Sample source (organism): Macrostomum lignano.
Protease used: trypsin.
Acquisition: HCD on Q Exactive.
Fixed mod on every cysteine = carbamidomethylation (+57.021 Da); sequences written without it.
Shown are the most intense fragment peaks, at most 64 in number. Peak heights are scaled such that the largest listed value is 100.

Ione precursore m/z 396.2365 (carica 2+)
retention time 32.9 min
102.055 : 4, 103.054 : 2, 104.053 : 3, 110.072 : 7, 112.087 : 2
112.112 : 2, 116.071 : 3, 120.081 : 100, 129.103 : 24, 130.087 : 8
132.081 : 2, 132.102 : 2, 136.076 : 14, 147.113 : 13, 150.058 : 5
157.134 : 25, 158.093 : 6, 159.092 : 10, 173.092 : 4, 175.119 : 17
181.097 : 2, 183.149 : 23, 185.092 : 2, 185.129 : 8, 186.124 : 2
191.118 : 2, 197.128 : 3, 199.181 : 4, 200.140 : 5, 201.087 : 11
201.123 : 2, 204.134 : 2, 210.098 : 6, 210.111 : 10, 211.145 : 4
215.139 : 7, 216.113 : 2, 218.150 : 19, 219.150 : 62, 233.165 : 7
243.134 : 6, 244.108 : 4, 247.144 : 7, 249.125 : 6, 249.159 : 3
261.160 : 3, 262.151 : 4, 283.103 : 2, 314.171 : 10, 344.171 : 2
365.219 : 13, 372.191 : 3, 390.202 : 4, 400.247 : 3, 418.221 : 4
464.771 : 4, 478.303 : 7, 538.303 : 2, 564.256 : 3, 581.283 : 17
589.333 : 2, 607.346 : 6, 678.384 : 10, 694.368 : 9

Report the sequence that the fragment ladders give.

The uncharged mass of the precursor at m/z 396.2365 (2+) is 790.458 Da.

In the y series, reading runs from the C-terminus and begins at water plus a proton (19.018):
y1 147.113: +128.095 = K
y2 218.150: +71.037 = A
y3 365.219: +147.069 = F
y4 478.303: +113.084 = L/I
y5 607.346: +129.043 = E
y6 678.384: +71.038 = A
Spacing between the final y ion and MH+: 113.08 = L/I

The b-ion series, read from the N-terminus, with a start of 1.007 (one proton):
b2 185.129: +184.122 = perhaps A + L/I (order unknown)
b3 314.171: +129.042 = E

The assignment is LAELFAK, and calculation gives its mass as 790.459 Da. The steps do not tell L from I, so the letters chosen there are not shown by the ladders.

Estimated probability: 99%
Peak assignments: y1 +K at 147.113; y2 +A at 218.150; y3 +F at 365.219; y4 +L at 478.303; y5 +E at 607.346; y6 +A at 678.384; b2 +LA at 185.129; b3 +E at 314.171; y1-H2O at 129.103; y1-NH3 at 130.087; y2-H2O at 200.140; y2-NH3 at 201.123; y5-H2O at 589.333; a2 at 157.134; ELF-H2O internal at 372.191; ELF internal at 390.202; imm(E) at 102.055; imm(F) at 120.081